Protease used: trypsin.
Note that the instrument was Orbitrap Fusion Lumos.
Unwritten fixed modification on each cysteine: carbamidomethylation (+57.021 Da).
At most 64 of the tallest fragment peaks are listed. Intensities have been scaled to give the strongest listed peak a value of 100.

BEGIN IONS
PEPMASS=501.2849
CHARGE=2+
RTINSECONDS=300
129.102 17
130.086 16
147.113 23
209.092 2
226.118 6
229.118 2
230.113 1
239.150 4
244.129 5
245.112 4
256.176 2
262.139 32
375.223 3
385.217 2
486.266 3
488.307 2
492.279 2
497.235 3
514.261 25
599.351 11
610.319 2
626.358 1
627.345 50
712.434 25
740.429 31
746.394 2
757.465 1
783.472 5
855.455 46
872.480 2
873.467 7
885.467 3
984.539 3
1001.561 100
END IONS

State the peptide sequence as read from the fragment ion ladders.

Precursor record: m/z 501.2849 | charge 2+ | neutral mass 1000.555 Da.

Series: y; read from: C-terminus; start: water plus a proton (19.018):
y1 147.113: +128.095 = K
y2 262.139: +115.026 = D
y3 375.223: +113.084 = L/I
y4 488.307: +113.084 = L/I
y6 746.394: +258.087 = a gap consistent with E + E
From the end of the y ladder to the whole peptide (MH+): 255.17 = a gap, perhaps R + V

The b ladder begins at 1.007 (a proton) and is read from the N-terminus:
b2 256.176: +255.169 = a gap, perhaps R + V
b3 385.217: +129.041 = E
b4 514.261: +129.044 = E
b5 627.345: +113.084 = L/I
b6 740.429: +113.084 = L/I
b7 855.455: +115.026 = D
Interval from the last b ion to the full peptide (MH+ less H2O): 128.10 = K

So far the sequence reads [255.169 Da]EELLDK, with masses in place of the unread parts. L is written for L/I.

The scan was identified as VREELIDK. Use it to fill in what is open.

255.169 Da is VR, whose residues add up to 255.170.
The whole peptide comes to 1000.555 Da, against 1000.555 measured.

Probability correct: 0.99
Annotated peaks: y1-H2O 129.102 | y1-NH3 130.086 | y1 147.113 | int ID 229.118 | b2-NH3 239.150 | y2-H2O 244.129 | y2-NH3 245.112 | b2 256.176 | y2 262.139 | y3 375.223 | b3 385.217 | a4 486.266 | y4 488.307 | p-H2O²⁺ 492.279 | b4-NH3 497.235 | b4 514.261 | a5 599.351 | b5-NH3 610.319 | b5 627.345 | a6 712.434 | b6 740.429 | y6 746.394 | b7 855.455 | y7-NH3 885.467 | p 1001.561